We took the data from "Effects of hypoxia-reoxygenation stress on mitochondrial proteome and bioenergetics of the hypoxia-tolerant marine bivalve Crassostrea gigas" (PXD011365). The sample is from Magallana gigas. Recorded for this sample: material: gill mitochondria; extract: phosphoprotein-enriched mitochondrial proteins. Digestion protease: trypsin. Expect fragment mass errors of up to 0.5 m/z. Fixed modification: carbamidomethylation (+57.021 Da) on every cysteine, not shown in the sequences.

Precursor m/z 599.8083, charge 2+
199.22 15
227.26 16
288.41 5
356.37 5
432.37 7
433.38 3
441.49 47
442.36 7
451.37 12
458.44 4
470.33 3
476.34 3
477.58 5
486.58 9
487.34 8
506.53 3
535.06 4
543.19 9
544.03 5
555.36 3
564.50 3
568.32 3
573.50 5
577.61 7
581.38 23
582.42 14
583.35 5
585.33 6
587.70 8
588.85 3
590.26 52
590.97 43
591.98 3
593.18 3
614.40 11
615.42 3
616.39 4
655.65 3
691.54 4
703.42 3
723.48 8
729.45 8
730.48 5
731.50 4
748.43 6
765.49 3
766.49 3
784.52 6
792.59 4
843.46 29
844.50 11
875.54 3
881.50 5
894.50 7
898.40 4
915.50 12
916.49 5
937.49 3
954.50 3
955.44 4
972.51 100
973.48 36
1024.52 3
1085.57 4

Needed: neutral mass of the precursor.
Neutral mass = 2 × (m/z − 1.00728) = 1197.602 Da.

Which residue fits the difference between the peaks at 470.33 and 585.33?
The peaks are 115.00 apart, matching aspartate (D) with residue mass 115.03.

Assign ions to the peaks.
199.22,a2
227.26,b2
288.41,y2
356.37,b3
451.37,y3
470.33,b4
543.19,y8 2+
568.32,b5-NH3
585.33,b5
590.97,parent-H2O 2+
614.40,y4
615.42,y4 isotope
729.45,y5
748.43,b6
843.46,y6
844.50,y6 isotope
894.50,b7-NH3
954.50,y7-H2O
955.44,y7-NH3
972.51,y7
973.48,y7 isotope
1024.52,b8
1085.57,y8

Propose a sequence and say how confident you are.
1. IIENDYYIR | firm, 99%

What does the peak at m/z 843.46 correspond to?
Peak at m/z 843.46, assigned y6: the last 6 residues (NDYYIR), charge 1+.